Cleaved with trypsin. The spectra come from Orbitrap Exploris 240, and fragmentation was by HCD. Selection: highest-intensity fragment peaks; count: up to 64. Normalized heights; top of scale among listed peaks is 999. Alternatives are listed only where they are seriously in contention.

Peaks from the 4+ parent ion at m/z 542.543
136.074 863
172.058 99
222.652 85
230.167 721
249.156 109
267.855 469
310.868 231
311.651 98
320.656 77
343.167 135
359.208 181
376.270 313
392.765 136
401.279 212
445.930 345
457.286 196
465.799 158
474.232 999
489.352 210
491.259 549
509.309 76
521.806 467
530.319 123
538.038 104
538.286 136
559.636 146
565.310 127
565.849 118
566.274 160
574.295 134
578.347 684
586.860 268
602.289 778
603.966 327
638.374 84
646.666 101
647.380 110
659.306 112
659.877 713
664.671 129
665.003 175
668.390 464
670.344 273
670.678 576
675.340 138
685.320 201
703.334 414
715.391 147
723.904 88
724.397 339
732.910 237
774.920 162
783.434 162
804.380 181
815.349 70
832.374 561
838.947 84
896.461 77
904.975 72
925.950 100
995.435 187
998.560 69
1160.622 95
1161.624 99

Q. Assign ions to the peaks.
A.
376.270,y1
489.352,y2
401.279,y4^2+
267.855,y4^3+
465.799,y5^2+
310.868,y5^3+
530.319,y6^2+
586.860,y7^2+
668.390,y8^2+
445.930,y8^3+
732.910,y9^2+
783.434,y10^2+
565.310,y11^3+
904.975,y12^2+
359.208,b1
474.232,b2
602.289,b3
703.334,b4
832.374,b5
995.435,b6
392.765,y4-NH3^2+
457.286,y5-NH3^2+
521.806,y6-NH3^2+
578.347,y7-NH3^2+
659.877,y8-NH3^2+
723.904,y9-H2O^2+
724.397,y9-NH3^2+
774.920,y10-NH3^2+
838.947,y11-NH3^2+
896.461,y12-NH3^2+
685.320,b4-H2O
815.349,b5-NH3
574.295,a3
675.340,a4
804.380,a5
538.038,parent-H2O^4+
538.286,parent-NH3^4+
136.074,imm(Y)
230.167,whole tag

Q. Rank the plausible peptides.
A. [TMT6plex]-EDQTEYLEERRIK[TMT6plex] (99%)

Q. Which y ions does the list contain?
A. y1, y2, y4, y5, y6, y7, y8, y9, y10, y11 and y12.

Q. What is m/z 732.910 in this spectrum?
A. m/z 732.910, ion y9^2+, the last 9 residues (EYLEERRIK), charge 2+.